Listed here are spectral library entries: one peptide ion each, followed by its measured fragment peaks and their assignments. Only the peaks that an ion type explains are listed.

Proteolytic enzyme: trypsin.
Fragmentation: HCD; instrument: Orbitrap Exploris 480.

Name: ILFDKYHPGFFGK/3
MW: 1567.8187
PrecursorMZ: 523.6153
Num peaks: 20
110.072 90 Imm-H
120.081 100 Imm-F
129.103 37 y1-H2O
130.086 6 y1-NH3
136.076 58 Imm-Y
147.113 9 y1
199.181 28 a2
227.176 9 b2
302.150 6 PGF internal
326.676 8 y6²⁺
485.922 6 y12³⁺
540.785 6 y9²⁺
555.295 5 y5
652.347 27 y6
663.325 8 y11-NH3²⁺
671.832 20 y11²⁺
672.334 25 y11²⁺ M+1
728.380 16 y12²⁺
789.405 11 y7
952.464 6 y8
Assignment confidence: almost certain